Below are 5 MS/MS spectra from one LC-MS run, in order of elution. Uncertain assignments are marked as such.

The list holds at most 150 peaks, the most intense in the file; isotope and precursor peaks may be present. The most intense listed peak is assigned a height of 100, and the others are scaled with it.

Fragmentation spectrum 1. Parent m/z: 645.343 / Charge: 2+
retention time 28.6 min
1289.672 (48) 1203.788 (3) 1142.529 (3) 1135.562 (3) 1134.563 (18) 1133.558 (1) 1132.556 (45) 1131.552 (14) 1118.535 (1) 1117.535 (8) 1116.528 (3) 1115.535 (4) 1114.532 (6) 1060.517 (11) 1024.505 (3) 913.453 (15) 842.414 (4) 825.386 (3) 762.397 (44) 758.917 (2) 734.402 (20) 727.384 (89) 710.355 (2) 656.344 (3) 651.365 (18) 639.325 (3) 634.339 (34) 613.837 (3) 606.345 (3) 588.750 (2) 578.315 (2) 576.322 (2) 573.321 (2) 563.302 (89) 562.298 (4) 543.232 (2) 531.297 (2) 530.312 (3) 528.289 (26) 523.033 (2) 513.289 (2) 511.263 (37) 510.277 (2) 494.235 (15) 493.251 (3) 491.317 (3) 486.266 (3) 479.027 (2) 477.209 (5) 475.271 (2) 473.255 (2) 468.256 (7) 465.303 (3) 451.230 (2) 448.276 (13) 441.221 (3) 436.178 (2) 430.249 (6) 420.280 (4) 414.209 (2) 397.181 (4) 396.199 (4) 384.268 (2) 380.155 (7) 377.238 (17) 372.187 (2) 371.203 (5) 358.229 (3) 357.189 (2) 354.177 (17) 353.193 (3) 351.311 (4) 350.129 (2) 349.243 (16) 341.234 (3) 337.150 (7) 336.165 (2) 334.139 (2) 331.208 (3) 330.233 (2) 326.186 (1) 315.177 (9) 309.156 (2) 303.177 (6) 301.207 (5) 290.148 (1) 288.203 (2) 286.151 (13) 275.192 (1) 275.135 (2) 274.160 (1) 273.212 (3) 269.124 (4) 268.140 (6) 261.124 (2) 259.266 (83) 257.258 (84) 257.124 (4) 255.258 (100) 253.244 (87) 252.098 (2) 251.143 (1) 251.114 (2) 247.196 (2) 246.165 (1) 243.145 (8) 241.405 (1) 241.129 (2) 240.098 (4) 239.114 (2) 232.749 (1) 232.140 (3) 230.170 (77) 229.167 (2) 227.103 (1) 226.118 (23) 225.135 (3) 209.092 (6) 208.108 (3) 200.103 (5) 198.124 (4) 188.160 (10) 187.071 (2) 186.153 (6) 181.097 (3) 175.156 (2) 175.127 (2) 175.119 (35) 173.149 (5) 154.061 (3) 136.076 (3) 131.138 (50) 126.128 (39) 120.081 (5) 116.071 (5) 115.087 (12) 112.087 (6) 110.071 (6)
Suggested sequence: [TMT6plex]-FADAQPQQR (99%)
Mods: a TMT 6/10/11-plex tag on the N-terminus | Backbone bonds with an ion: 7 of 8 | Order not shown by the fragments: P6-Q7
Ions assigned: 175.119 y1, 303.177 y2, 528.289 y4, 656.344 y5, 727.384 y6, 842.414 y7, 913.453 y8, 377.238 b1, 448.276 b2, 563.302 b3, 634.339 b4, 762.397 b5, 286.151 y2-NH3, 414.209 y3-NH3, 510.277 y4-H2O, 511.263 y4-NH3, 639.325 y5-NH3, 710.355 y6-NH3, 825.386 y7-NH3, 349.243 a1, 420.280 a2, 606.345 a4, 734.402 a5, 1289.672 precursor, 354.177 int QPQ, 112.087 imm R-NH3, 120.081 imm F, 230.170 tag ion, 126.128 reporter ion, 131.138 reporter ion

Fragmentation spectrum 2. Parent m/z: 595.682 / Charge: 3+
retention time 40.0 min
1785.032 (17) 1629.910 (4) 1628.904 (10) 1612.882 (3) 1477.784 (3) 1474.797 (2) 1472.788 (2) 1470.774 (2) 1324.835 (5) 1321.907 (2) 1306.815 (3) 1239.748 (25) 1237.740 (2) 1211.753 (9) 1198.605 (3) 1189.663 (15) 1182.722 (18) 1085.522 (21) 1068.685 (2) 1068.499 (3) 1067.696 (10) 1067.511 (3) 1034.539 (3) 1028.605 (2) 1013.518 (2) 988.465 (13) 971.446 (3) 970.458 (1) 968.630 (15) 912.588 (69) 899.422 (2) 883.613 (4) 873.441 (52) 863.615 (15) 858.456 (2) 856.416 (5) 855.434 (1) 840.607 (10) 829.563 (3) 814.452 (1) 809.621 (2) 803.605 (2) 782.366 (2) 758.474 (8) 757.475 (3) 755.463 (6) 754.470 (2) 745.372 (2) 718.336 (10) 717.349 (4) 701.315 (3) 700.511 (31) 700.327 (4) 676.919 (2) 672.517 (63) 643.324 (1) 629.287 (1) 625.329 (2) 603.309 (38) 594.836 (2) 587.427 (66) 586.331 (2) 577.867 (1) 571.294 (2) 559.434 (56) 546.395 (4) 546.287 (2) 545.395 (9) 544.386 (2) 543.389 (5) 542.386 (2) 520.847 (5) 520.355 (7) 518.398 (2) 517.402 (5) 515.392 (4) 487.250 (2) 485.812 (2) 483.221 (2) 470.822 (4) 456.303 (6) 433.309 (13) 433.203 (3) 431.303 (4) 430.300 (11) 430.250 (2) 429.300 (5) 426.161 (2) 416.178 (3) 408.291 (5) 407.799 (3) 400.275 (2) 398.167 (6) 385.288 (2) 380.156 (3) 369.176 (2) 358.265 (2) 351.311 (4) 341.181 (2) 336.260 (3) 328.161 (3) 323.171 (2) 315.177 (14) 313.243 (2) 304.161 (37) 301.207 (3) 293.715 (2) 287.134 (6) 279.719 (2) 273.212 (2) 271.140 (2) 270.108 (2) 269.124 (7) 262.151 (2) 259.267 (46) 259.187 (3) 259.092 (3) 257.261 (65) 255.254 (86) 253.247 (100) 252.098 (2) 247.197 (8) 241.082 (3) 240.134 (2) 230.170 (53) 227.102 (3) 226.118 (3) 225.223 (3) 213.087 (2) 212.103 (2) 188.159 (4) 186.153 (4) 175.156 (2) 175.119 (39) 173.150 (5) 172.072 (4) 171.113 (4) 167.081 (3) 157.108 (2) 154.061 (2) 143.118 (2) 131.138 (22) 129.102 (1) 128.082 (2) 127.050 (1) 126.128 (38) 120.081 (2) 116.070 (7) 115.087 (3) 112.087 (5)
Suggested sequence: [TMT6plex]-K[TMT6plex]IPNGVN[Deamidated]GIEER (70%); else [TMT6plex]-K[TMT6plex]IPN[Deamidated]GVNGIEER (30%)
Too few site-determining ions to place the modification firmly.
Ions assigned for the first candidate: 175.119 y1, 304.161 y2, 433.203 y3, 546.287 y4, 603.309 y5, 718.336 y6, 988.465 y9, 1085.522 y10, 1198.605 y11, 587.427 b1, 700.511 b2, 456.303 b4²⁺, 968.630 b5, 1067.696 b6, 1182.722 b7, 1239.748 b8, 676.919 b9²⁺, 157.108 y1-H2O, 287.134 y2-NH3, 416.178 y3-NH3, 700.327 y6-H2O, 701.315 y6-NH3, 856.416 y8-H2O, 970.458 y9-H2O, 971.446 y9-NH3, 1067.511 y10-H2O, 1068.499 y10-NH3, 559.434 a1, 672.517 a2, 1211.753 a8, 1785.032 precursor, 269.124 int PNG, 271.140 int NGV, 483.221 int PNGVN[Deamidated], 112.087 imm R-NH3, 230.170 tag ion, 126.128 reporter ion, 131.138 reporter ion

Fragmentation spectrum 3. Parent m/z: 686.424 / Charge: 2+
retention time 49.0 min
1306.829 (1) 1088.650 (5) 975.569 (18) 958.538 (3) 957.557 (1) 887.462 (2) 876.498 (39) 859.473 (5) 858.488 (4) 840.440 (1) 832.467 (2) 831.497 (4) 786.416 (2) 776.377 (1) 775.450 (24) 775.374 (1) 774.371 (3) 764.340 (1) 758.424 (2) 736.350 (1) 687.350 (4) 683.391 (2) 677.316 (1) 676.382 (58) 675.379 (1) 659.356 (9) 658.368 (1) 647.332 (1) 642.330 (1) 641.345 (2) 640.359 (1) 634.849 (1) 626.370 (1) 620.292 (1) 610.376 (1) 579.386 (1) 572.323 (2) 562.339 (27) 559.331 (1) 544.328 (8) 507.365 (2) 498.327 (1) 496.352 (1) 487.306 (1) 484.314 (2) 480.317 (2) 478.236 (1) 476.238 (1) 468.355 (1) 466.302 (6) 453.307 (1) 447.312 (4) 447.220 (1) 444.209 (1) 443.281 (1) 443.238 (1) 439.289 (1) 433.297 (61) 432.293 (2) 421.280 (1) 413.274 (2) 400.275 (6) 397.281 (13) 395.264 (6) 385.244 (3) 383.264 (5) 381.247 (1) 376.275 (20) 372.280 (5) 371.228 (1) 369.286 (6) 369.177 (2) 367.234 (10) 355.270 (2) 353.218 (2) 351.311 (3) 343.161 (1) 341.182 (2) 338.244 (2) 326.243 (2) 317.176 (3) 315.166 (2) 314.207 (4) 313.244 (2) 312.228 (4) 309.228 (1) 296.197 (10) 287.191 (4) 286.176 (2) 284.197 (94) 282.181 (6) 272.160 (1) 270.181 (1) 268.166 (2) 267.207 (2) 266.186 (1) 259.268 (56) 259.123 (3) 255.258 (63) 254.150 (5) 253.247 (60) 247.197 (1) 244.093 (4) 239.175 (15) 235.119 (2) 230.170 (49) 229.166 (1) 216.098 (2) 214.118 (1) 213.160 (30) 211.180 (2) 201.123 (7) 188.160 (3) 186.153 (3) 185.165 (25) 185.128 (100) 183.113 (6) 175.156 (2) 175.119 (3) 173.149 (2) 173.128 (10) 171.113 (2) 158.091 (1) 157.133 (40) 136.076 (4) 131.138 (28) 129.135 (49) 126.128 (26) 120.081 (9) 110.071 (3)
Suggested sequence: AIVIVTVNEGK[TMT6plex] (99%)
Mods: a TMT 6/10/11-plex tag on K11 | Backbone bonds with an ion: 9 of 10 | Order not shown by the fragments: A1-I2
Ions assigned: 376.275 y1, 433.297 y2, 562.339 y3, 676.382 y4, 775.450 y5, 876.498 y6, 975.569 y7, 1088.650 y8, 185.128 b2, 284.197 b3, 397.281 b4, 496.352 b5, 544.328 y3-H2O, 658.368 y4-H2O, 659.356 y4-NH3, 758.424 y5-NH3, 858.488 y6-H2O, 859.473 y6-NH3, 957.557 y7-H2O, 958.538 y7-NH3, 266.186 b3-H2O, 579.386 b6-H2O, 157.133 a2, 369.286 a4, 468.355 a5, 173.128 int VT-CO, 183.113 int VT-H2O, 185.165 int IV-CO, 201.123 int VT, 213.160 int IV, 214.118 int VN, 216.098 int NE-CO, 244.093 int NE, 296.197 int IVT-H2O, 312.228 int VIV, 314.207 int IVT, 315.166 int TVN, 326.243 int IVI, 343.161 int VNE, 413.274 int VIVT, 444.209 int TVNE, 230.170 tag ion, 126.128 reporter ion, 129.135 reporter ion, 131.138 reporter ion

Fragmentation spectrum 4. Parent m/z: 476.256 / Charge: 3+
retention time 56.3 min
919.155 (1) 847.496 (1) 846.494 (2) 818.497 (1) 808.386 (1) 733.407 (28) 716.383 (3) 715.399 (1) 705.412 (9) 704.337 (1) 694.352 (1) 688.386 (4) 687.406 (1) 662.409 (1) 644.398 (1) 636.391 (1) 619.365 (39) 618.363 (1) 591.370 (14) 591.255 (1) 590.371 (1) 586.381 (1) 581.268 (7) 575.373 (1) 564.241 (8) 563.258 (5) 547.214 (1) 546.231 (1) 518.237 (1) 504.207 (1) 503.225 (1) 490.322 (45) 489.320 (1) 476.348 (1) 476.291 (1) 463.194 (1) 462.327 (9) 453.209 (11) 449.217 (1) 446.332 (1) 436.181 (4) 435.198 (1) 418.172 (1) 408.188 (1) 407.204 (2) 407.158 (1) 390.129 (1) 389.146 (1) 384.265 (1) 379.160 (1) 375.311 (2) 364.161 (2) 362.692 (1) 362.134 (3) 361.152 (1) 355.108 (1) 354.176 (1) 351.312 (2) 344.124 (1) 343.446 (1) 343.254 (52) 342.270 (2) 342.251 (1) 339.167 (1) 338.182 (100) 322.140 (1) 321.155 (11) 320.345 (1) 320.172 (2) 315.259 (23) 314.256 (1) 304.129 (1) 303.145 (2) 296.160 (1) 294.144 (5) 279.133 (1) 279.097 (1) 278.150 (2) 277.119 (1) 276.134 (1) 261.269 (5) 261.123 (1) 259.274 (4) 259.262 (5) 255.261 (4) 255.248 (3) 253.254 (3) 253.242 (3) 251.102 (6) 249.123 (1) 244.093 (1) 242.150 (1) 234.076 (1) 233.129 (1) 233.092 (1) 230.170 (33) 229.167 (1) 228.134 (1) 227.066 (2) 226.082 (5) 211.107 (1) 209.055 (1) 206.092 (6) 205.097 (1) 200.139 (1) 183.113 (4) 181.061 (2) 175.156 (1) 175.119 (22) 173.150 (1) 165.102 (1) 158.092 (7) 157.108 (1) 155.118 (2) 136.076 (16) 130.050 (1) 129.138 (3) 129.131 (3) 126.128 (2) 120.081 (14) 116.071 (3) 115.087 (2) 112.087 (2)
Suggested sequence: [TMT6plex]-IFENLQN[Deamidated]YR (50%); else [TMT6plex]-LFENLQN[Deamidated]YR (50%)
The sequence fits with Ile and with Leu.
Ions assigned for the first candidate: 175.119 y1, 338.182 y2, 453.209 y3, 581.268 y4, 694.352 y5, 808.386 y6, 343.254 b1, 490.322 b2, 619.365 b3, 733.407 b4, 846.494 b5, 157.108 y1-H2O, 158.092 y1-NH3, 320.172 y2-H2O, 321.155 y2-NH3, 435.198 y3-H2O, 436.181 y3-NH3, 563.258 y4-H2O, 564.241 y4-NH3, 339.167 y5-NH3²⁺, 715.399 b4-H2O, 716.383 b4-NH3, 315.259 a1, 462.327 a2, 591.370 a3, 705.412 a4, 818.497 a5, 200.139 int NL-CO, 226.082 int EN-H2O, 228.134 int NL, 242.150 int LQ, 244.093 int EN, 249.123 int FE-CO, 251.102 int N[Deamidated]Y-CO, 277.119 int FE, 279.097 int N[Deamidated]Y, 407.158 int QN[Deamidated]Y, 112.087 imm R-NH3, 120.081 imm F, 136.076 imm Y, 230.170 tag ion, 126.128 reporter ion, 129.131 reporter ion, 129.138 reporter ion, 847.496 b5 M+1

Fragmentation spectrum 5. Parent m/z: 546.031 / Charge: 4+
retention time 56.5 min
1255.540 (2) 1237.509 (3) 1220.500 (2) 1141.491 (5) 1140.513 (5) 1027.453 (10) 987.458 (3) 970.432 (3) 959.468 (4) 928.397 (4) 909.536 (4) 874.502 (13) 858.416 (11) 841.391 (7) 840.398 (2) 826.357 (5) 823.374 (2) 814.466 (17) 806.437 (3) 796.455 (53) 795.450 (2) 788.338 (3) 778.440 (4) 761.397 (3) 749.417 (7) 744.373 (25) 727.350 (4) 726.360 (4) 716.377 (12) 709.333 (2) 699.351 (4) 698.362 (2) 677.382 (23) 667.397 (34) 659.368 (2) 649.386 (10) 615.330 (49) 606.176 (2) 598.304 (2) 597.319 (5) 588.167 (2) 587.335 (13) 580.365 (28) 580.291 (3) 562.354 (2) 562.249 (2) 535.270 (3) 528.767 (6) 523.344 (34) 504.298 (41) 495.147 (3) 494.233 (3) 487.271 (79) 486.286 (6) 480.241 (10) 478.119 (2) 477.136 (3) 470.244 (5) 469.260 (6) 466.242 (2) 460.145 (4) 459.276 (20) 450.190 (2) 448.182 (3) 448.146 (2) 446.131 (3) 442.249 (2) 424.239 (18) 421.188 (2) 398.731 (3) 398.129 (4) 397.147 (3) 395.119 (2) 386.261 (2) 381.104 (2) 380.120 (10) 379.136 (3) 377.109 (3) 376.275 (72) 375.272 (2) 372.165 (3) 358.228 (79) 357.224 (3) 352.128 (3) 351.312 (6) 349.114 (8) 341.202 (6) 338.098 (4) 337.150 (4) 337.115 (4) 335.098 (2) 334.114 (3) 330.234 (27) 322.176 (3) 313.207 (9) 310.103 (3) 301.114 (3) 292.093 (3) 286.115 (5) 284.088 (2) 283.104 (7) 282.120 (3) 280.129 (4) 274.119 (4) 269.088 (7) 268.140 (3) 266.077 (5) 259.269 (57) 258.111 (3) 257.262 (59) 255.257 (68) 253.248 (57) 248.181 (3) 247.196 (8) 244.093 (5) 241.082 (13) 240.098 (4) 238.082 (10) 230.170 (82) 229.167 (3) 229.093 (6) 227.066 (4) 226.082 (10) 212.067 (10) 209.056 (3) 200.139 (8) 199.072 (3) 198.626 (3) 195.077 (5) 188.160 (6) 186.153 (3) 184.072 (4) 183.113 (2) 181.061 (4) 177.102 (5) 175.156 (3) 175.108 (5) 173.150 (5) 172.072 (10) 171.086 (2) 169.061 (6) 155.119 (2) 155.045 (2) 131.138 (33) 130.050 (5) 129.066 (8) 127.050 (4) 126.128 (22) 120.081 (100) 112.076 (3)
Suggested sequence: not identified

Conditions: Origin (species): Lathyrus oleraceus subsp. oleraceus. The sample: material: seed protein isolate. The peptides result from digestion with trypsin. The spectra were recorded on Q Exactive.